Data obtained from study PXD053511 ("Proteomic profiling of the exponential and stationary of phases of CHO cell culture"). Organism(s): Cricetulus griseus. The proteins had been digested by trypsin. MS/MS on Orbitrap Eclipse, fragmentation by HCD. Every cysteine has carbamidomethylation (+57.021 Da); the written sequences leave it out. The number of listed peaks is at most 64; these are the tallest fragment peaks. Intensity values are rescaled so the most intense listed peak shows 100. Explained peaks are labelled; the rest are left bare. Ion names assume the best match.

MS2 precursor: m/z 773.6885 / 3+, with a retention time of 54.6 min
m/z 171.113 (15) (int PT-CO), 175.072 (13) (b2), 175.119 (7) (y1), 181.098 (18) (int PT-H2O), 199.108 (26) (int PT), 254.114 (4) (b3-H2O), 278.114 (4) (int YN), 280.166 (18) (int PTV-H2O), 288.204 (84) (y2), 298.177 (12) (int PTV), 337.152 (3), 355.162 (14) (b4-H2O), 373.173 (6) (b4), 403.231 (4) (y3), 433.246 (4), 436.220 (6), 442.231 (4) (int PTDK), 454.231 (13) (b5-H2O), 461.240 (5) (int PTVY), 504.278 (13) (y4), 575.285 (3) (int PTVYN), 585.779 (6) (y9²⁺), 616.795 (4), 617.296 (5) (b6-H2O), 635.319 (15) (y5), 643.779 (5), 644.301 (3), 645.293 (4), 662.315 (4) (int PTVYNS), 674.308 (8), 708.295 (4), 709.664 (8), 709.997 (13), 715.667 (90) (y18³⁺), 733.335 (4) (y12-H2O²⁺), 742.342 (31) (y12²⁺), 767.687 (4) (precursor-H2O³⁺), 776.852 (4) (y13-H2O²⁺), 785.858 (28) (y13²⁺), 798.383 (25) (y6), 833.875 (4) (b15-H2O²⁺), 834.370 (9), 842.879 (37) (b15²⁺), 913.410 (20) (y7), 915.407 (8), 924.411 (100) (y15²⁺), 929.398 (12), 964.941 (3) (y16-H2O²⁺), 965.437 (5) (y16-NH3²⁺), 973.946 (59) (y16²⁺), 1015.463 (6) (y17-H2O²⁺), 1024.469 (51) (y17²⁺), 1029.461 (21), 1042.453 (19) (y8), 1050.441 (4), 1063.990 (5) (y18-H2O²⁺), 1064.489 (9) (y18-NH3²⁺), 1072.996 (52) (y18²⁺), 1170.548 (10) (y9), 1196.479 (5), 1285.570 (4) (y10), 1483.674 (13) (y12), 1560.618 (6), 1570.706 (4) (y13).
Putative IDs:
1. SSPTVYNSPTDKEDYMTDLR - firm
Mods: none | Elemental formula: C98H151N25O38S | Calculated mass: 2318.0373 Da | Explained intensity: 87% | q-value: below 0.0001 | Residues whose order the peaks leave open: Y6-N7, P9-T10